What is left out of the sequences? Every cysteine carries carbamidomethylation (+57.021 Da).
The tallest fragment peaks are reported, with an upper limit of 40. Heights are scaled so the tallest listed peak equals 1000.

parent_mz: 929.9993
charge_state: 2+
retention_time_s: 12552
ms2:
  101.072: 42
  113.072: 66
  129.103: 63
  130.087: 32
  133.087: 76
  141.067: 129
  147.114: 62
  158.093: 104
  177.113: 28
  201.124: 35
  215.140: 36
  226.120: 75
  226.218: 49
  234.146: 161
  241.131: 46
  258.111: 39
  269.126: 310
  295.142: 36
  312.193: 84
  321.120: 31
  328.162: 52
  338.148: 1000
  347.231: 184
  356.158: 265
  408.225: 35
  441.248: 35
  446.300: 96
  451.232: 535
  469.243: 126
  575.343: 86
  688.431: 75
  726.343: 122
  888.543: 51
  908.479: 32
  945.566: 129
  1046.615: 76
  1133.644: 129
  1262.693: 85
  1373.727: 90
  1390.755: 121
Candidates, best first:
* [Carbamyl]-PQSIQESTGSIIEVLSK [99%]
Molecular formula: C79H135N21O30
Theoretical neutral mass: 1857.9684 Da
Mass error: +8.4 ppm
Matched intensity: 88%
Cleavages seen: 15 of 16
Taxon: Homo sapiens
Peak assignments: 101.072 (Q immonium); 113.072 (a1); 129.103 (y1-H2O); 130.087 (y1-NH3); 141.067 (b1); 147.114 (y1); 201.124 (internal-SI); 234.146 (y2); 241.131 (a2); 258.111 (internal-QE); 269.126 (b2); 328.162 (a3); 338.148 (b3-H2O); 347.231 (y3); 356.158 (b3); 441.248 (a4); 446.300 (y4); 451.232 (b4-H2O); 469.243 (b4); 575.343 (y5); 688.431 (y6); 726.343 (b6); 888.543 (y8); 945.566 (y9); 1046.615 (y10); 1133.644 (y11); 1262.693 (y12); 1373.727 (y13-NH3); 1390.755 (y13)

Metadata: Species of origin: Homo sapiens. The sample: method: Q Exactive, LC-MS/MS. Enzyme: trypsin. Fragmentation technique: HCD.